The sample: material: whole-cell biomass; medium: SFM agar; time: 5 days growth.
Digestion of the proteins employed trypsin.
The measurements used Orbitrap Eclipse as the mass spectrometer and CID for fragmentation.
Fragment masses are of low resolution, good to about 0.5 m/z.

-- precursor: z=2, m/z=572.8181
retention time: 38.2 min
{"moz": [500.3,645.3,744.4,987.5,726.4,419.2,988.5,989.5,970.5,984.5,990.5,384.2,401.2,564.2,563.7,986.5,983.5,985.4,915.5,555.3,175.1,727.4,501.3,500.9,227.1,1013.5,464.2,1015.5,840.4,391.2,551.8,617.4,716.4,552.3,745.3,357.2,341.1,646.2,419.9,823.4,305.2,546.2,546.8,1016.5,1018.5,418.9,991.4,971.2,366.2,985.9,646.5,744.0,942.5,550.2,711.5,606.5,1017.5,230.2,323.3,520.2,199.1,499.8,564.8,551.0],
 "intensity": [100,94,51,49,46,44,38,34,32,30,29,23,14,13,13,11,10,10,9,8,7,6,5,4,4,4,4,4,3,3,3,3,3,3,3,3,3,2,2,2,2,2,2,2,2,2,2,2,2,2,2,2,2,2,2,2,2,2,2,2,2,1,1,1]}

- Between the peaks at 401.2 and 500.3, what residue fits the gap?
  The interval measures 99.1 and matches valine (V), residue mass 99.1.

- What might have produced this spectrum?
  (tmtpro)-NPEVPER
Conf.: strong

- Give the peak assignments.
  y1 175.1; y3 401.2; y4 500.3; y6 726.4; b1 419.2; b3 645.3; b4 744.4; b6 970.5; y3-NH3 384.2; b5-H2O 823.4; a1 391.2; a3 617.4; a4 716.4; p-H2O^2 563.7; b3 M+1 646.2; b4 M+1 745.3